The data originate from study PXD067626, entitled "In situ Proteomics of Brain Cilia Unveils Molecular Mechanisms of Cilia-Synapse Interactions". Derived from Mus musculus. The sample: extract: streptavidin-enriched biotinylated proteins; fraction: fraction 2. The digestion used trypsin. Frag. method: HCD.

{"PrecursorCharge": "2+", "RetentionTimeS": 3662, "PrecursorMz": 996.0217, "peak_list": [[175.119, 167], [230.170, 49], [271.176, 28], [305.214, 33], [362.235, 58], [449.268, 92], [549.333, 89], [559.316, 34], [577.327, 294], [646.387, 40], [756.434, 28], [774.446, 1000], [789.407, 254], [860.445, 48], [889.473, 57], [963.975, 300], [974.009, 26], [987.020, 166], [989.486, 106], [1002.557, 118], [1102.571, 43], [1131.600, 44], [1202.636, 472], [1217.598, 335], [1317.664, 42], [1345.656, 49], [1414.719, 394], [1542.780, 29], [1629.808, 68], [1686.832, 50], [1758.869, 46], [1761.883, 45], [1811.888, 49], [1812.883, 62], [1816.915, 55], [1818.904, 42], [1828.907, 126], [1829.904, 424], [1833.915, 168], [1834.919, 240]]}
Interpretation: [+304.2071]-GSQPDAELDGAGTSLLR (0.99)
Mods: a TMTpro tag on the N-terminus; Theoretical neutral mass: 1990.0292 Da; Share of listed intensity explained: 72%; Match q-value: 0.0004; Source protein: Proline-rich transmembrane protein 3 (Prrt3, Q6PE13); Position in protein: 844-860; Residues the ladder does not order: G10-A11, G12-L16
Fragment assignments: 175.119 (y1 +R); 646.387 (y6); 774.446 (y8 +GA); 889.473 (y9 +D); 1002.557 (y10 +L); 1131.600 (y11 +E); 1202.636 (y12 +A); 1317.664 (y13 +D); 1414.719 (y14 +P); 1542.780 (y15 +Q); 1629.808 (y16 +S); 362.235 (b1 +[+304.2071]-G); 449.268 (b2 +S); 577.327 (b3 +Q); 789.407 (b5 +PD); 860.445 (b6 +A); 989.486 (b7 +E); 1102.571 (b8 +L); 1217.598 (b9 +D); 1345.656 (b11 +GA); 1816.915 (b16); 271.176 (y2-17); 756.434 (y8-18); 559.316 (b3-18); 549.333 (a3); 987.020 (parent-18(2+)); 305.214 (whole tag)